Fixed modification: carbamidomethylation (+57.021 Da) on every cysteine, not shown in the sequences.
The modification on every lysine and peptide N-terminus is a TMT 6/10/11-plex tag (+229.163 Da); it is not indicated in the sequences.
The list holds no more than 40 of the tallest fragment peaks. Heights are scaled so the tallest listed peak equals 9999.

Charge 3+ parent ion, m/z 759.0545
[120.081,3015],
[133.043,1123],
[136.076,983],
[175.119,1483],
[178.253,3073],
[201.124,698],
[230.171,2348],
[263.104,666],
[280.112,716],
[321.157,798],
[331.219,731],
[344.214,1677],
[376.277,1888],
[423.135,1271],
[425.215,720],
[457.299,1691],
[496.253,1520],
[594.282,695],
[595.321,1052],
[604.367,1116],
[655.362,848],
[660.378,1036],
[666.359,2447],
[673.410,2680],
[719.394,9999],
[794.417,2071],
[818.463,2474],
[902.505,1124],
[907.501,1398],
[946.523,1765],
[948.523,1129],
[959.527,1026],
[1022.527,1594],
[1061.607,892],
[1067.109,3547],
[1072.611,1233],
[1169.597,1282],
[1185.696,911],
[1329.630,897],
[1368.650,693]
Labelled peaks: 175.12 [y(1) +R]; 425.22 [y(3) +SY]; 496.25 [y(4) +A]; 595.32 [y(5) +V]; 666.36 [y(6) +A]; 794.42 [y(7) +Q]; 907.50 [y(8) +L]; 1022.53 [y(9) +D]; 1169.60 [y(10) +F]; 1329.63 [y(11) +C]; 344.21 [b(1) +N]; 457.30 [b(2) +L]; 604.37 [b(3) +F]; 719.39 [b(4) +D]; 818.46 [b(5) +V]; 946.52 [b(6) +Q]; 1368.65 [b(9) +CFD]; 321.16 [y(2)-17]; 263.10 [FD internal]; 423.14 [CFD internal]; 120.08 [imm. F]; 133.04 [imm. C(cam)]; 136.08 [imm. Y]; 230.17 [whole tag]
Rank 1: NLFDVQCFDLQAVASYR
Est. probability: 99%
Formula: C99[13C]4H156N25[15N]O30S; Monoisotopic mass: 2274.1306 Da; Mass error: +4.9 ppm; Share of listed intensity explained: 66%; Bonds covered: 15 of 16; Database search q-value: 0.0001; Protein's organism: Desulfitobacterium hafniense; Neutral mass: 2274.142 Da

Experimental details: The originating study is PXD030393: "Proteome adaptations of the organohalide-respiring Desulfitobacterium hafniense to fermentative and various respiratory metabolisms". Species: Desulfitobacterium hafniense DCB-2. Sample details: strain: DCB-2; material: cells; extract: OFF-Gel peptide fraction; fraction: 01. Enzyme: trypsin. MS instrument: Orbitrap Fusion Lumos | fragmentation: HCD.